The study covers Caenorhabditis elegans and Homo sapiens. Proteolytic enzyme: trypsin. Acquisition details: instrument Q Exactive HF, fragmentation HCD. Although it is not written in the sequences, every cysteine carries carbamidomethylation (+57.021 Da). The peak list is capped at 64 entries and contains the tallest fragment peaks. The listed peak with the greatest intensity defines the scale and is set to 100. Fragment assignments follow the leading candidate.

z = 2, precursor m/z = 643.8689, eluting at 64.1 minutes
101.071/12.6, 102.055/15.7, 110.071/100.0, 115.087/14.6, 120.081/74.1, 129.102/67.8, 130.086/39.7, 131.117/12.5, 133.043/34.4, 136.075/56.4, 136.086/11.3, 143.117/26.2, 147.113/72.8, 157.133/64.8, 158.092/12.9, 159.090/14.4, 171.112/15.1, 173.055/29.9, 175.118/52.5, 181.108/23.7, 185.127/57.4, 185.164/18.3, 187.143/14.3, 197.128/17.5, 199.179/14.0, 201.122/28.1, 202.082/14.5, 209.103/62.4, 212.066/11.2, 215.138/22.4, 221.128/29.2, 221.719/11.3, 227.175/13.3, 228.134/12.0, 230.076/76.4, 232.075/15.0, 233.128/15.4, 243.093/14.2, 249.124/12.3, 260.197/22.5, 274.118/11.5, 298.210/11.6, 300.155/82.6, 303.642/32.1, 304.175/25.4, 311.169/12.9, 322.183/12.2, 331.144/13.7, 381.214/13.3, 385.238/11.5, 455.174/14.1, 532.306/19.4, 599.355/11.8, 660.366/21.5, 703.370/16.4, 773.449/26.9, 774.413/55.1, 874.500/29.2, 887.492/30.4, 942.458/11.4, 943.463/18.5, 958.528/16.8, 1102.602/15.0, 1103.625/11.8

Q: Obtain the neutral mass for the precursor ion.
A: 1285.723 Da; that is (m/z − 1.00728) times 2.

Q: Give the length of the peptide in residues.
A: Residues: 12.

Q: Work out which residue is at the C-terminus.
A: K, that is, lysine.

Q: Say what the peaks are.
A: 147.11: y1 | 260.20: y2 | 532.31: y5 | 660.37: y6 | 773.45: y7 | 874.50: y8 | 1102.60: y10 | 185.13: b2 | 300.16: b3 | 129.10: y1-H2O | 130.09: y1-NH3 | 157.13: a2 | 101.07: Q immonium

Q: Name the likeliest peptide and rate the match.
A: IADLTLQNSAIK
Match confidence: 99%
Close rivals: none
Likely also present: GLCAIAQAESLR (2+, m/z 644.84): 171.11: b2 | 175.12: y1 | 331.14: b3 | 703.37: y6 | 774.41: y7 | 887.49: y8 | 958.53: y9